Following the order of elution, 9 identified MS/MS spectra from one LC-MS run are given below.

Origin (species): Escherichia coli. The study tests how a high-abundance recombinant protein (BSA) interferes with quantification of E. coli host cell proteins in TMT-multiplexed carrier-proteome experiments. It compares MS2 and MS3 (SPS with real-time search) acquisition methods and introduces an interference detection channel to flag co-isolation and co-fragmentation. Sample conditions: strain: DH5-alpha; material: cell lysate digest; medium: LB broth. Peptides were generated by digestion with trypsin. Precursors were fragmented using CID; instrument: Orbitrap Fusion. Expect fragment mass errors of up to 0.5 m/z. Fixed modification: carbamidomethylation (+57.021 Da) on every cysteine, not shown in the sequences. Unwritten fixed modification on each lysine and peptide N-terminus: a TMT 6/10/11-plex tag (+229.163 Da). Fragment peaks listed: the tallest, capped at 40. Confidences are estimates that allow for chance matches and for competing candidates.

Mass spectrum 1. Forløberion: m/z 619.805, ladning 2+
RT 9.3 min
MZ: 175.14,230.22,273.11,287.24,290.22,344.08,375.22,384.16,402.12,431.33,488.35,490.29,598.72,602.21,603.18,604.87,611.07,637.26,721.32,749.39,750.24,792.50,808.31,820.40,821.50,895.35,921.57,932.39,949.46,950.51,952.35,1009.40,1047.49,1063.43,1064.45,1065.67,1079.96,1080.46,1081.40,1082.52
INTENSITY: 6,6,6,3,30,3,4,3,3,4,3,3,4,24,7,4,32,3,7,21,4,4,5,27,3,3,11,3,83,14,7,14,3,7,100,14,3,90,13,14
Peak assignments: 175.14: y1 +R; 290.22: y2 +D; 490.29: y4 +AE; 637.26: y5 +F; 808.31: y7 +GN; 895.35: y8 +S; 952.35: y9 +G; 287.24: b1 +G; 344.08: b2 +G; 431.33: b3 +S; 488.35: b4 +G; 602.21: b5 +N; 749.39: b6 +F; 820.40: b7 +A; 949.46: b8 +E; 1064.45: b9 +D; 273.11: y2-NH3; 402.12: y3-NH3; 932.39: b8-NH3; 1047.49: b9-NH3; 721.32: a6; 792.50: a7; 611.07: parent-H2O++; 603.18: b5 isotope; 750.24: b6 isotope; 821.50: b7 isotope; 950.51: b8 isotope
Best match: GGSGNFAEDR, very strong

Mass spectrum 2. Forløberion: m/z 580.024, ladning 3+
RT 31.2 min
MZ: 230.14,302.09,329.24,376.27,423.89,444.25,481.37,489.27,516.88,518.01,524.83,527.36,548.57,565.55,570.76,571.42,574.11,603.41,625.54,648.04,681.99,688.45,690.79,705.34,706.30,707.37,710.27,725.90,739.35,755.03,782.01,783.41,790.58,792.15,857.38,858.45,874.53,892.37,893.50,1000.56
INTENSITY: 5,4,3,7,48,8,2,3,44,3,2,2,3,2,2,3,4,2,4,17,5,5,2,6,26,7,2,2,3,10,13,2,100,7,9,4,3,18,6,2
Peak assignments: 376.27: y1 +K; 489.27: y2 +L; 423.89: y3++ +K; 516.88: y5++ +AD; 648.04: y7++ +FD; 705.34: y8++ +D; 329.24: b1 +V; 444.25: b2 +D; 706.30: b4 +FD; 892.37: b6 +AD; 625.54: b7++ +K; 681.99: b8++ +L; 707.37: b4 isotope; 893.50: b6 isotope
Best match: VDFDADKLK, very strong

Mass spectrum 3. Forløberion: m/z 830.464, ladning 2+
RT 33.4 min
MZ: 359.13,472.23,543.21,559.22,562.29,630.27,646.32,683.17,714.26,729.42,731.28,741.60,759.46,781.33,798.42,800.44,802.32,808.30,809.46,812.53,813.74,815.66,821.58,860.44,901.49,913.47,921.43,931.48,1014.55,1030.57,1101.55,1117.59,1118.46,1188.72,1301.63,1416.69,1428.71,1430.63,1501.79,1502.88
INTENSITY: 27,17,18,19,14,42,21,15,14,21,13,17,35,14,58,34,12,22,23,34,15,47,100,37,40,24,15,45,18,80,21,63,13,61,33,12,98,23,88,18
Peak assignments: 543.21: y5; 630.27: y6 +S; 729.42: y7 +V; 800.44: y8 +A; 901.49: y9 +T; 1014.55: y10 +L; 1101.55: y11 +S; 1188.72: y12 +S; 1301.63: y13 +L; 359.13: b1 +E; 472.23: b2 +L; 559.22: b3 +S; 646.32: b4 +S; 759.46: b5 +L; 860.44: b6 +T; 931.48: b7 +A; 1030.57: b8 +V; 1117.59: b9 +S; 1428.71: b12 +PVD; 913.47: b7-H2O; 821.58: parent-H2O++; 1118.46: b9 isotope
Best match: ELSSLTAVSPVDGR, very strong

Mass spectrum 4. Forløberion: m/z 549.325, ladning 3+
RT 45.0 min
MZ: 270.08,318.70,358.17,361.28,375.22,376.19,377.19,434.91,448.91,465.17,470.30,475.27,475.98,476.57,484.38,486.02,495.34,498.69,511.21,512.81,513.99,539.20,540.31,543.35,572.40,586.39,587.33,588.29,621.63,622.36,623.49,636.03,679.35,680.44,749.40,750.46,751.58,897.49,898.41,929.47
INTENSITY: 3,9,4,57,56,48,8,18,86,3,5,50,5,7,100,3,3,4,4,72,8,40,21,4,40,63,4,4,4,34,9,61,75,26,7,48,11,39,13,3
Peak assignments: 475.27: y2 +VK; 622.36: y3 +F; 679.35: y4 +G; 750.46: y5 +A; 897.49: y6 +F; 434.91: y10+++; 539.20: b3 +DGH; 270.08: b3++; 318.70: b4++ +P; 749.40: b5 +L; 375.22: b5++; 448.91: b6++ +F; 484.38: b7++ +A; 512.81: b8++ +G; 586.39: b9++ +F; 636.03: b10++ +V; 358.17: y1-H2O; 511.21: a3; 543.35: parent-H2O+++; 623.49: y3 isotope; 680.44: y4 isotope; 751.58: y5 isotope; 898.41: y6 isotope
Best match: DGHPLFAGFVK, very strong

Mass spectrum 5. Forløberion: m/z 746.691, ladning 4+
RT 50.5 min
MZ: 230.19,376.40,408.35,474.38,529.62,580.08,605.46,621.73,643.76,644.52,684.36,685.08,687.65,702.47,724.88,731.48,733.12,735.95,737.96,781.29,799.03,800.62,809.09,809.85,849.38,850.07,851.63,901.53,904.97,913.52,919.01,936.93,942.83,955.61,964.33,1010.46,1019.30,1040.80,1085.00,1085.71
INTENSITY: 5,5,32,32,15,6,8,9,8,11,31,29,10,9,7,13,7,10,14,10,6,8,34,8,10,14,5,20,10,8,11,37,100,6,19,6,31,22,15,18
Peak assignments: 376.40: y1 +K; 474.38: y4++ +KLT; 605.46: y6++ +FD; 684.36: y8++ +GT; 849.38: y11++ +SQD; 913.52: y12++ +Q; 964.33: y13++ +T; 1085.00: y15++ +LE; 408.35: b3++ +LKD; 529.62: b5++ +LE; 580.08: b6++ +T; 687.65: b8++ +QS; 809.09: b10++ +QD; 1019.30: b14++; 799.03: b15+++ +K; 733.12: y9-H2O++; 904.97: y12-NH3++ or y12-H2O++
Best match: LKDLETQSQDGTFDKLTK, very strong

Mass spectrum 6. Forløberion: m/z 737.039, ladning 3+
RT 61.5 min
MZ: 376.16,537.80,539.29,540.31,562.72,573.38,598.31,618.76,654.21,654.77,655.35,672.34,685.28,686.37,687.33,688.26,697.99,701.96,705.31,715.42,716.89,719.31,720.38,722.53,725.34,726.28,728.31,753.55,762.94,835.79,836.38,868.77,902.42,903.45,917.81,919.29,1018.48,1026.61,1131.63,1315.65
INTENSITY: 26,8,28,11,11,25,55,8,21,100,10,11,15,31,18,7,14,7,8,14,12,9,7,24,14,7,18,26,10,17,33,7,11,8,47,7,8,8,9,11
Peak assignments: 376.16: y1 +K; 539.29: y2 +Y; 686.37: y3 +F; 902.42: y5 +SE; 672.34: b4; 618.76: b9++; 654.77: b10++ +A; 697.99: b11++ +S; 836.38: b13++ +EF; 917.81: b14++ +Y; 753.55: b12-H2O++; 715.42: a5; 540.31: y2 isotope; 687.33: y3 isotope; 903.45: y5 isotope
Best match: DITLAM(+15.99)DCAASEFYK, strong

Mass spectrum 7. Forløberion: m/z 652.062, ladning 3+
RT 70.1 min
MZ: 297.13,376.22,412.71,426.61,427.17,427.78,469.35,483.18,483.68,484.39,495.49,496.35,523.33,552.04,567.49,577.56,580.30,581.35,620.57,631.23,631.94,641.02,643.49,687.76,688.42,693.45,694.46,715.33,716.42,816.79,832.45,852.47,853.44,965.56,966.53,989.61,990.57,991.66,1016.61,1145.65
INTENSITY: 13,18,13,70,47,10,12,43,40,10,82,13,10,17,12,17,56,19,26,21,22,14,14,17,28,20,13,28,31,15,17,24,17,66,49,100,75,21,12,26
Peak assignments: 376.22: y1 +K; 523.33: y2 +F; 580.30: y3 +G; 693.45: y4 +I; 989.61: y7 +PAQ; 495.49: y7++; 552.04: y8++ +I; 620.57: y9++ +H; 715.33: b5; 852.47: b6 +H; 426.61: b6++; 965.56: b7 +I; 483.18: b7++; 567.49: b9++ +PA; 631.23: b10++ +Q; 687.76: b11++ +I; 716.42: b12++ +G; 469.35: b3-H2O; 581.35: y3 isotope; 966.53: b7 isotope; 990.57: y7 isotope
Best match: GTVIDHIPAQIGFK, very strong

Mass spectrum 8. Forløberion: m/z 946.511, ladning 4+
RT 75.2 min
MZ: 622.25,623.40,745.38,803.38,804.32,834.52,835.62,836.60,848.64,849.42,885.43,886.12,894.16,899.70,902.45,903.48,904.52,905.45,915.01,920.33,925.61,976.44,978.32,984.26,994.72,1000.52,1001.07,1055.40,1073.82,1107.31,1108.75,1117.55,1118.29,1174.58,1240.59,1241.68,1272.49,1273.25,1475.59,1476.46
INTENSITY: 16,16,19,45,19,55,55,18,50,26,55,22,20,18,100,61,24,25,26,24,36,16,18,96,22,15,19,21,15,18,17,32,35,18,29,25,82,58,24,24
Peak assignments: 622.25: y3 +FVK; 834.52: y5 +PD; 905.45: y6 +A; 976.44: y7 +A; 1000.52: y17++; 1117.55: y19++ +PH; 745.38: y19+++; 1174.58: y20++ +N; 1272.49: y22++ +PV; 848.64: y22+++; 803.38: b5; 902.45: b6 +V; 1240.59: b9 +PLQ; 1107.31: b18++; 1475.59: b26++; 984.26: b26+++; 804.32: b5 isotope; 903.48: b6 isotope; 1241.68: b9 isotope
Best match: ESVEEVPLQPVNPHSANRPPVVSDAAPDFVK, strong

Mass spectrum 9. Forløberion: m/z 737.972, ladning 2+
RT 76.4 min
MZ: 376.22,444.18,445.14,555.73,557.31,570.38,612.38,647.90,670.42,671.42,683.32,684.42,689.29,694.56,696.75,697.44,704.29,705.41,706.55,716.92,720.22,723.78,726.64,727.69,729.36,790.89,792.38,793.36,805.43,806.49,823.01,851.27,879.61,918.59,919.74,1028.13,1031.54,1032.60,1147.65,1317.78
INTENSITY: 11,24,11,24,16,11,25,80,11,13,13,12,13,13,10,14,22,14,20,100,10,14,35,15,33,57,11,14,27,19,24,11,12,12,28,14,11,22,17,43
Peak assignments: 376.22: y1 +K; 704.29: y5; 805.43: y6 +T; 918.59: y7 +I; 1031.54: y8 +I; 444.18: b2 +VD; 557.31: b3 +I; 670.42: b4 +I; 729.36: parent-H2O++
Best match: VDIITGTLGK, very strong